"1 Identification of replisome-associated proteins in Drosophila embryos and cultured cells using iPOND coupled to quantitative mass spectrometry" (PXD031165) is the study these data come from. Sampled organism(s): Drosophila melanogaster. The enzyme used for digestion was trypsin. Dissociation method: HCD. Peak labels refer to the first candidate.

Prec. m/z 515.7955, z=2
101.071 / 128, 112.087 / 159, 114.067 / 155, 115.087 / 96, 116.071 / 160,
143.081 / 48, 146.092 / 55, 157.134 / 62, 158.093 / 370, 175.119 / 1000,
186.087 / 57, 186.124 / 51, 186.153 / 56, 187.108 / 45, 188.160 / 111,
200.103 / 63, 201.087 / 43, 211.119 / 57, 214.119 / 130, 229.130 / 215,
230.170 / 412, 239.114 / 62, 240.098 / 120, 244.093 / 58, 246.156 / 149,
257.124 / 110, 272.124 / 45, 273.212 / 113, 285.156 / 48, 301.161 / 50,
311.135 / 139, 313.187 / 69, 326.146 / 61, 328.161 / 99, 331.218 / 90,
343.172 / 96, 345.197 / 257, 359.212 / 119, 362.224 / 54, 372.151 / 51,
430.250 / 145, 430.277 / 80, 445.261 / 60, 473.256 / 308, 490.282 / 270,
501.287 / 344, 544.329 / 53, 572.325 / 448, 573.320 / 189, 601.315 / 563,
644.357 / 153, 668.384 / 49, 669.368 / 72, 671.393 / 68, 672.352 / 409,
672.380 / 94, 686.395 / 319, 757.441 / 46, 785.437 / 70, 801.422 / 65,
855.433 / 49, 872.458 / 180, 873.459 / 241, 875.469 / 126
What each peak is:
* 175.119 = y1 +R
* 246.156 = y2 +A
* 672.380 = y7
* 359.212 = b1 +[+229.1629]-E
* 430.250 = b2 +A
* 501.287 = b3 +A
* 572.325 = b4 +A
* 671.393 = b5 +V
* 785.437 = b6 +N
* 158.093 = y1-NH3
* 229.130 = y2-NH3
* 343.172 = y3-NH3
* 331.218 = a1
* 544.329 = a4
* 757.441 = a6
* 214.119 = internal AAA
* 285.156 = internal AVN
* 313.187 = internal AAAV
* 112.087 = R-NH3 immonium
* 230.170 = whole tag
Top hit: [+229.1629]-EAAAVNAR
Assignment confidence: 0.95
Could also be: n/a
Elemental formula: C40[13C]4H76N13[15N]O14
Explained intensity: 43%
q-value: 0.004
Observed mass: 1029.576 Da
Residues the ladder does not order: none
Probable co-eluting peptide: [+229.1629]-DQQAIAR, 2+, precursor 515.80. Ions: y4 430.277, b2 473.256, b3 601.315, b4 672.352, y6 686.395